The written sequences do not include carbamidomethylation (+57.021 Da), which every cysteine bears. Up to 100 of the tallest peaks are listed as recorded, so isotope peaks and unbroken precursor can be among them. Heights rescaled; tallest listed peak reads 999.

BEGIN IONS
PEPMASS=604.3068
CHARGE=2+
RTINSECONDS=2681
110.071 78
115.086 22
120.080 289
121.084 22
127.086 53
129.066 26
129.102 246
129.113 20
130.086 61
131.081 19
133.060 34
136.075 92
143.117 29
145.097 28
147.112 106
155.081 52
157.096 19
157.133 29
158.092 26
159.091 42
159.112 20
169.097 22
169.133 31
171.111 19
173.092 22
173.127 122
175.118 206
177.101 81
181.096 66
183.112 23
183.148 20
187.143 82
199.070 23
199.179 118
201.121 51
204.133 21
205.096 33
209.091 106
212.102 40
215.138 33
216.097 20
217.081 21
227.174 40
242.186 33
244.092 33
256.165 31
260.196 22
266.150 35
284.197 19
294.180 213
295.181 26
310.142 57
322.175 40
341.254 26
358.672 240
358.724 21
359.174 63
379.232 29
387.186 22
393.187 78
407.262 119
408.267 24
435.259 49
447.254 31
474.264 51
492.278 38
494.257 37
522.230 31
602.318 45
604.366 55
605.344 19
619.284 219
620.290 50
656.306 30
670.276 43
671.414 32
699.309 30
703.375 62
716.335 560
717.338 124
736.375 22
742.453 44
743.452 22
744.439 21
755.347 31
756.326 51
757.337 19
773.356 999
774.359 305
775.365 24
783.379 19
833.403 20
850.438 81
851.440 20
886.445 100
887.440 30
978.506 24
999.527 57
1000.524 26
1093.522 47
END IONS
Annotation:
* 175.118 = y1
* 393.187 = y3
* 522.230 = y4
* 619.284 = y5
* 310.142 = y5^2
* 716.335 = y6
* 358.672 = y6^2
* 773.356 = y7
* 387.186 = y7^2
* 886.445 = y8
* 999.527 = y9
* 209.091 = b2
* 322.175 = b3
* 435.259 = b4
* 492.278 = b5
* 158.092 = y1-NH3
* 699.309 = y6-NH3
* 755.347 = y7-H2O
* 756.326 = y7-NH3
* 474.264 = b5-H2O
* 181.096 = a2
* 294.180 = a3
* 407.262 = a4
* 127.086 = int GP-CO
* 143.117 = int LG-CO
* 155.081 = int GP
* 171.111 = int LG
* 199.070 = int ES-H2O
* 199.179 = int LL-CO
* 217.081 = int ES
* 227.174 = int LL
* 284.197 = int LLG
* 129.113 = Imm-R
* 295.181 = a3 iso1
* 359.174 = y6^2 iso1
* 408.267 = a4 iso1
* 620.290 = y5 iso1
* 717.338 = y6 iso1
* 774.359 = y7 iso1
* 775.365 = y7 iso2
* 1000.524 = y9 iso1
Potential peptides: {"(pyro)-QPLLGPPESMR": "99%"}
Formula: C53H86N14O16S | Calculated mass: 1206.6067 Da | Explained intensity: 62% | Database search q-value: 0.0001

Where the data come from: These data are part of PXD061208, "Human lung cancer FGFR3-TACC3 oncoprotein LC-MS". Sample organism: Homo sapiens. The sample: strain: A549; material: cell lysate immunoprecipitate; extract: anti-FLAG immunoprecipitation. Proteolytic enzyme: trypsin. Acquisition: HCD on Orbitrap Exploris 480.